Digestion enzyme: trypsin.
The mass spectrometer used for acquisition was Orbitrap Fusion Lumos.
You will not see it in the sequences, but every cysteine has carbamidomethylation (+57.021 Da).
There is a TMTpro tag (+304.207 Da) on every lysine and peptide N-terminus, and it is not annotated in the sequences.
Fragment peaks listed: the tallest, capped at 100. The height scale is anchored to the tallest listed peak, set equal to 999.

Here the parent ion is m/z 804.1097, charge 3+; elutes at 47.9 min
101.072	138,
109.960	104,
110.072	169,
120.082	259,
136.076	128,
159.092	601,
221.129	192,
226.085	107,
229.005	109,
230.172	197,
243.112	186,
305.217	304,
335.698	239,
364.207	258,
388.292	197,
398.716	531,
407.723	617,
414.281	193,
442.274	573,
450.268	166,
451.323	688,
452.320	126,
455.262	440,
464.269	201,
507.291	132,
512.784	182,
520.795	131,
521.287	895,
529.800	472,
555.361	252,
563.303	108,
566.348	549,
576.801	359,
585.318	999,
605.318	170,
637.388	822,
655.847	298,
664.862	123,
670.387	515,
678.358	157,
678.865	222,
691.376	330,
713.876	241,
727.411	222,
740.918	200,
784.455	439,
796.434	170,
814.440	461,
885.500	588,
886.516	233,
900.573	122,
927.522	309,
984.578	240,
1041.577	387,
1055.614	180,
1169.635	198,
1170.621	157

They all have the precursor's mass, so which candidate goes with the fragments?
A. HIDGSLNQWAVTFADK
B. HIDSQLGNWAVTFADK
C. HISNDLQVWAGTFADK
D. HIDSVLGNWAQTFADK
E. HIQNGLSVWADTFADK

Candidate A.

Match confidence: very high
Fragment annotation: 101.072 [imm(Q)], 110.072 [imm(H)], 120.082 [imm(F)], 159.092 [imm(W)], 243.112 [NQ internal], 305.217 [cleaved tag], 335.698 [b3 2+], 364.207 [b4 2+], 398.716 [b5-H2O 2+], 407.723 [b5 2+], 414.281 [a1], 442.274 [b1], 451.323 [y1], 455.262 [b6-H2O 2+], 464.269 [b6 2+], 521.287 [b7 2+], 555.361 [b2], 566.348 [y2], 576.801 [b8-NH3 2+], 585.318 [b8 2+], 637.388 [y3], 670.387 [b3], 678.358 [b9 2+], 678.865 [b9 2+ isotope], 713.876 [b10 2+], 727.411 [b4], 784.455 [y4], 796.434 [b5-H2O], 814.440 [b5], 885.500 [y5], 927.522 [b6], 984.578 [y6], 1041.577 [b7], 1055.614 [y7], 1169.635 [b8]